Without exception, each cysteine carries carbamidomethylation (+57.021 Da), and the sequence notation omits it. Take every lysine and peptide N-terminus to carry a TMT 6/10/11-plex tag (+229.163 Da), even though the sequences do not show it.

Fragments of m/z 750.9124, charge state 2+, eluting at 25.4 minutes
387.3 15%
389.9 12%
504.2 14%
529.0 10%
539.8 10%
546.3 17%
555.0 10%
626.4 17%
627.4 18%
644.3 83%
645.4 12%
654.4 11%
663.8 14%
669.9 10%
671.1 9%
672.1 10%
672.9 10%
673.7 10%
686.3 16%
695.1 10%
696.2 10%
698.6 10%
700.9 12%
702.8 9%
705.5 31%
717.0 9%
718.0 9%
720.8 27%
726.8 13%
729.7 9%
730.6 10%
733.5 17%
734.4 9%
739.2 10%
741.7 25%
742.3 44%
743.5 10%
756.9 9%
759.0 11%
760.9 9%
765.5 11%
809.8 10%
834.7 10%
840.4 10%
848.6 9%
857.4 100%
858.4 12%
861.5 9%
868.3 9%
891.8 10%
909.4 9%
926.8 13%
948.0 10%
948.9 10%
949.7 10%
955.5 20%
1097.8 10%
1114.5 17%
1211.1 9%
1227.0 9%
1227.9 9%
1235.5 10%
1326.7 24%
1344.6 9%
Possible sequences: {"CRPVN(deam)QEIVR": 0.98}
Elemental formula: C60[13C]4H110N19[15N]O19S | Bonds covered: 5 of 9 | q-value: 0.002 | Organism: Homo sapiens
Interpreted peaks:
387.3 15% (y3)
389.9 12% (?)
504.2 14% (?)
529.0 10% (?)
539.8 10% (?)
546.3 17% (b2)
555.0 10% (?)
626.4 17% (?)
627.4 18% (?)
644.3 83% (y5)
645.4 12% (y5 isotope)
654.4 11% (?)
663.8 14% (?)
669.9 10% (?)
671.1 9% (?)
672.1 10% (?)
672.9 10% (?)
673.7 10% (?)
686.3 16% (?)
695.1 10% (?)
696.2 10% (?)
698.6 10% (?)
700.9 12% (?)
702.8 9% (?)
705.5 31% (?)
717.0 9% (?)
718.0 9% (?)
720.8 27% (?)
726.8 13% (?)
729.7 9% (?)
730.6 10% (?)
733.5 17% (?)
734.4 9% (?)
739.2 10% (?)
741.7 25% (?)
742.3 44% (?)
743.5 10% (?)
756.9 9% (?)
759.0 11% (?)
760.9 9% (?)
765.5 11% (?)
809.8 10% (?)
834.7 10% (?)
840.4 10% (b5-NH3 or y7-H2O)
848.6 9% (?)
857.4 100% (b5)
858.4 12% (y7)
861.5 9% (?)
868.3 9% (?)
891.8 10% (?)
909.4 9% (?)
926.8 13% (?)
948.0 10% (?)
948.9 10% (?)
949.7 10% (?)
955.5 20% (y8)
1097.8 10% (?)
1114.5 17% (b7)
1211.1 9% (?)
1227.0 9% (?)
1227.9 9% (?)
1235.5 10% (?)
1326.7 24% (b9)
1344.6 9% (?)

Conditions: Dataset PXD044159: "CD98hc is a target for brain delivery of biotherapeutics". Organism(s): Homo sapiens. Protein digestion was performed with trypsin. Spectra were recorded on Orbitrap Fusion using CID fragmentation. Fragment masses are of low resolution, good to about 0.5 m/z.